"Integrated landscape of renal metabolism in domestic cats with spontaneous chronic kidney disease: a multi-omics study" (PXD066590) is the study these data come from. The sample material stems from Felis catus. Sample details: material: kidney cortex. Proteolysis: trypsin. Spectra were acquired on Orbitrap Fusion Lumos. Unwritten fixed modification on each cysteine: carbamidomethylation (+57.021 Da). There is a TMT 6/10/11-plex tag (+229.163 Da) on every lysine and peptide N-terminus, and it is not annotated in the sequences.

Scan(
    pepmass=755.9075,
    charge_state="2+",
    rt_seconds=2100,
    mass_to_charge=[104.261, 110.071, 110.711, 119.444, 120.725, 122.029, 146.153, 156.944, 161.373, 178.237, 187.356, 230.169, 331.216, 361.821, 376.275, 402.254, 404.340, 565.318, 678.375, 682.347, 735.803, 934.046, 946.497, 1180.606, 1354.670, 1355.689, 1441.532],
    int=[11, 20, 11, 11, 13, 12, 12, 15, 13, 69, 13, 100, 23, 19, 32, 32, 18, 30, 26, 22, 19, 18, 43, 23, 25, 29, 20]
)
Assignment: TAYGPNGMNK (prob. 98%)
Mods: only the fixed ones | Formula: C60[13C]8H109N15[15N]2O19S | Calculated mass: 1509.8015 Da | Precursor mass error: -0.7 ppm | Explained intensity: 45% | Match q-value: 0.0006 | Species: Felis catus | Observed mass: 1509.800 Da
Annotation: 230.169 = tag ion; 331.216 = b1; 376.275 = y1; 402.254 = b2; 565.318 = b3; 678.375 = y4; 946.497 = y7; 1180.606 = y9